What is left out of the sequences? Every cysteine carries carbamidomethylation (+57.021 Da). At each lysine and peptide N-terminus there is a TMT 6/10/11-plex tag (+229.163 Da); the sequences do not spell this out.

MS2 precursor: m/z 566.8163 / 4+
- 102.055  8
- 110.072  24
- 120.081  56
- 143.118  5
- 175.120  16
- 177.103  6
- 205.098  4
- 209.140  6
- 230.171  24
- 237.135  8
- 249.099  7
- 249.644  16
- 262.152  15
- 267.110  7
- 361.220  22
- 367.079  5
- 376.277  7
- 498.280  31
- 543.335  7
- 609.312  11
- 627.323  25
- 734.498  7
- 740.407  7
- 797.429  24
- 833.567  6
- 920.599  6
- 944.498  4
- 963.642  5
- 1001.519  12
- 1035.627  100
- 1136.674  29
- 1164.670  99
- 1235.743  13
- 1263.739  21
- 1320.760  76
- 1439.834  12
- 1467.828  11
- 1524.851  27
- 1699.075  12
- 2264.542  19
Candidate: FKVSDEVGFGLEHVSR
Confidence: confident
Runners-up: none
Modified residues: only the fixed ones
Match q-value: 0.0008
Protein: Phosphofurin acidic cluster sorting protein 1 (PACS1, Q6VY07)
Residues: 341-356
Neutral mass: 2263.236 Da
Fragment assignments: {"imm E": 102.06, "imm H": 110.07, "imm F": 120.08, "y1": 175.12, "internal GF-28": 177.10, "internal GF": 205.10, "internal HV-28": 209.14, "intact tag": 230.17, "internal HV": 237.14, "internal EH-18": 249.10, "y4(2+)": 249.64, "y2": 262.15, "internal EH": 267.11, "y3": 361.22, "y4": 498.28, "y5-18": 609.31, "y5": 627.32, "b2": 734.50, "y6": 740.41, "y7": 797.43, "b3": 833.57, "b4": 920.60, "y8": 944.50, "y9": 1001.52, "b5": 1035.63, "a6": 1136.67, "b6": 1164.67, "a7": 1235.74, "b7": 1263.74, "b8": 1320.76, "a9": 1439.83, "b9": 1467.83, "b10": 1524.85}

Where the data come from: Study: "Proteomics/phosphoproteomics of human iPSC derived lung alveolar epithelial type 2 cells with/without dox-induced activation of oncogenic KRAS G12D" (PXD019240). The sample analysed here came from Homo sapiens. Conditions of this sample: strain: iPSC line with NKX2-1 GFP and SFTPC tdTomato reporters; material: iPSC-derived alveolar epithelial type 2 cells; genotype: doxycycline-inducible KRAS G12D in AAVS1; extract: whole proteome; tmt mix: doxycycline vs vehicle. Protease: trypsin. Instrument | Q Exactive HF-X. Fragments with a clear isotope pattern were recalculated as singly charged ions.